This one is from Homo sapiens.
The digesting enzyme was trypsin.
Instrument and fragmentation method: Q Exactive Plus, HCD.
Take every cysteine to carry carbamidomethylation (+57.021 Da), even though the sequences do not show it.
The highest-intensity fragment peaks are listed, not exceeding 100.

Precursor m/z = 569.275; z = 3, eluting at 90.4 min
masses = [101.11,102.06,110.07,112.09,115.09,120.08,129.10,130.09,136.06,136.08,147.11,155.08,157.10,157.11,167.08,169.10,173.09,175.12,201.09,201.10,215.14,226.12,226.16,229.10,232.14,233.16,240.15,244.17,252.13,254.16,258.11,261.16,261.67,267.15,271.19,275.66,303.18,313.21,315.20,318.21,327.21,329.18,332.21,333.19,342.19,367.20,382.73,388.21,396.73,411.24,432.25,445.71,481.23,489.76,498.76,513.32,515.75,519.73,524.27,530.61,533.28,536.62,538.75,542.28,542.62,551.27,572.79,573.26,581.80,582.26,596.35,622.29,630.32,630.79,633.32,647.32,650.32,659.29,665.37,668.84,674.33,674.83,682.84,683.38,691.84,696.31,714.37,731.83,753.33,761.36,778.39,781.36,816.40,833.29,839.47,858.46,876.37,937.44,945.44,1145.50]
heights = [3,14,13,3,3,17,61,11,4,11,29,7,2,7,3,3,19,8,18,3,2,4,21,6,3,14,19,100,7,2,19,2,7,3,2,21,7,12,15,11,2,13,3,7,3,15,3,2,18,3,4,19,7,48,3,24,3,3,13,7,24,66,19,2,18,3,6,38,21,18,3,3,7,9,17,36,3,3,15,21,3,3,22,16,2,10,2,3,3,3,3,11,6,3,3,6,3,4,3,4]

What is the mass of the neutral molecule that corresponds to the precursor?
M = (m/z − 1.00728) × 3 = 1704.803 Da.

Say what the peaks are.
y2 = 244.17 | precursor-H3PO4³⁺ = 536.62 | y1-H2O = 129.10 | b9-H3PO4²⁺ = 489.76 | b10-H2O²⁺ = 573.26 | b12-H3PO4²⁺ = 647.32 | y1 = 147.11 | b10-H3PO4²⁺ = 533.28 | b13-H3PO4²⁺ = 682.84 | b5-H3PO4²⁺ = 275.66 | y2-H2O = 226.16 | b11-H3PO4²⁺ = 581.80 | b4-H3PO4²⁺ = 240.15 | b9²⁺ = 538.75 | internal-EA-CO = 173.09 | b7²⁺ = 445.71 | b7-H3PO4²⁺ = 396.73 | internal-EA = 201.09 | b10²⁺ = 582.26 | y3 = 315.20 | immonium E = 102.06 | b2 = 313.21 | y1-NH3 = 130.09 | b12²⁺ = 696.31 | b11²⁺ = 630.79 | y6 = 630.32 | b8²⁺ = 481.23 | b2²⁺ = 157.11 | internal-PM = 229.10 | y8 = 816.40 | b10-H2O = 1145.50 | b8-H3PO4²⁺ = 432.25 | y9 = 945.44 | immonium R-NH3 = 112.09 | internal-AP = 169.10 | internal-PM-CO = 201.10 | b6-H3PO4²⁺ = 332.21 | b13²⁺ = 731.83 | immonium K = 101.11 | internal-RP = 254.16

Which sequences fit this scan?
RRPS(+79.97)ALEADSPMAPK
Probability correct: 99%